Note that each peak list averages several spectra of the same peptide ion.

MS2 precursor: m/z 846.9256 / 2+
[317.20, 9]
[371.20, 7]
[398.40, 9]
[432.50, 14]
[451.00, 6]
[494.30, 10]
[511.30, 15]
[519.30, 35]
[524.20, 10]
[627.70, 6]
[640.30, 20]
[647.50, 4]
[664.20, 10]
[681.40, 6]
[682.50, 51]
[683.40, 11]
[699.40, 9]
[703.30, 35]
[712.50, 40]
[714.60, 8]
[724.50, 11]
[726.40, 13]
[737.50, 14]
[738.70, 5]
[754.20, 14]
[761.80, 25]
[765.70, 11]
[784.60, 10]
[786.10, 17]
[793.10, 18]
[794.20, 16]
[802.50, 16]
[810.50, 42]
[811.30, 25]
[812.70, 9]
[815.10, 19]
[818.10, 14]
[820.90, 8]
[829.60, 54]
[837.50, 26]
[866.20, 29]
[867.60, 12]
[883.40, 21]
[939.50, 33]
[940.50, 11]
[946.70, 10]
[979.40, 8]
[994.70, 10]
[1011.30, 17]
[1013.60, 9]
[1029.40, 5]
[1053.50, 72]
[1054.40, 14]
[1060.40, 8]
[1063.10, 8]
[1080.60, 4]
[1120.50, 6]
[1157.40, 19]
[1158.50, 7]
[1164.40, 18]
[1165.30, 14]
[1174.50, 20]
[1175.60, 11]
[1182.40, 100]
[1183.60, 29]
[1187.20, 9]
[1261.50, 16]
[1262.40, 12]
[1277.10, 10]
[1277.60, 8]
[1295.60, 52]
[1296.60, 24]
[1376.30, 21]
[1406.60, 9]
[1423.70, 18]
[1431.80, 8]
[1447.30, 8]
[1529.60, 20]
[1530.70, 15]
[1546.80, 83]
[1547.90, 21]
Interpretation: GLVQIENEQYSDAVK, 0.99
Calculated monoisotopic mass: 1691.8366 Da
Share of listed intensity explained: 55%
Cleavages seen: 12 of 14
Source protein: Superkiller protein 3 (ski3, O94474)
Protein positions: 471-485
Taxon: Schizosaccharomyces pombe
Order not fixed by the main ion series: G1-L2, A13-V14
Assigned peaks:
y3: 317.20
b4: 398.40
b5-NH3: 494.30
b5: 511.30
y5: 519.30
b6: 640.30
y6: 682.50
y6 isotope: 683.40
y12(2+): 712.50
b7-NH3: 737.50
y13(2+): 761.80
y7: 810.50
b8: 883.40
y8: 939.50
y8 isotope: 940.50
y9: 1053.50
y9 isotope: 1054.40
b10: 1174.50
b10 isotope: 1175.60
y10: 1182.40
y10 isotope: 1183.60
b11: 1261.50
b11 isotope: 1262.40
y11-H2O: 1277.60
y11: 1295.60
y11 isotope: 1296.60
y12-NH3: 1406.60
y12: 1423.70
b14: 1546.80
b14 isotope: 1547.90

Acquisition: Source organism: Schizosaccharomyces pombe. Fragmentation: CID. Fragment masses are of low resolution, good to about 0.5 m/z.